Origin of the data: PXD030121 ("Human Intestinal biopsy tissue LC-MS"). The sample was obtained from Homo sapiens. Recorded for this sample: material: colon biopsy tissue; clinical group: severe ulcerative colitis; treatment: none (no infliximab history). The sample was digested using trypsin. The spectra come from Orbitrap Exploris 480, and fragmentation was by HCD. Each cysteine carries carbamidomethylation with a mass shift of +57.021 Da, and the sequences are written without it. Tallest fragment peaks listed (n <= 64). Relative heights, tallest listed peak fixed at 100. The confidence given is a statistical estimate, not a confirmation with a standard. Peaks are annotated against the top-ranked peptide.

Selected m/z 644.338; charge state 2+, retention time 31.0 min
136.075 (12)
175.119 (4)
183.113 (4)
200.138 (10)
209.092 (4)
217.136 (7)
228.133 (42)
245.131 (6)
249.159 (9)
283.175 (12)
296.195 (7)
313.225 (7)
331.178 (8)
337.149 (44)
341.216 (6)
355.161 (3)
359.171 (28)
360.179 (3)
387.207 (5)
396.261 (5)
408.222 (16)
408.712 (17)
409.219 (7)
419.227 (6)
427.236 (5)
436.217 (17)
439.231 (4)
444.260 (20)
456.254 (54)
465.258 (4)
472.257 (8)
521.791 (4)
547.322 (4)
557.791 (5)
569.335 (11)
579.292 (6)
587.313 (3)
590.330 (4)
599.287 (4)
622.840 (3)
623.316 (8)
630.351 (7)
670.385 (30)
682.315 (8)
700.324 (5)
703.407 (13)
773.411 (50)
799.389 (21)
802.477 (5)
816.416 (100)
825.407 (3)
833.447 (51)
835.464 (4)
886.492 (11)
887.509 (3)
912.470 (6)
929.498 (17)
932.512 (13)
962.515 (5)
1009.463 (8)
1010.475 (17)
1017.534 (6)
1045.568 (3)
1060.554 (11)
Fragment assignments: 175.119: y1 +R, 456.254: y4 +PPS, 569.335: y5 +L, 670.385: y6 +T, 833.447: y7 +Y, 932.512: y8 +V, 355.161: b3 +EPQ, 439.231: y4-NH3, 816.416: y7-NH3, 408.222: y7-H2O^2, 408.712: y7-NH3^2, 521.791: y9-H2O^2, 209.092: b2-H2O, 337.149: b3-H2O, 436.217: b4-H2O, 599.287: b5-H2O, 700.324: b6-H2O, 200.138: QV-CO internal, 228.133: QV internal, 136.075: imm. Y
Candidate peptides: {"EPQVYTLPPSR isolated at M+1": "highly likely, 90%"}
Modifications: none
Calculated monoisotopic mass: 1285.6667 Da
Explained intensity: 53%
Bond coverage: 6 of 10
Residues the ladder does not order: E1-Q3, P8-S10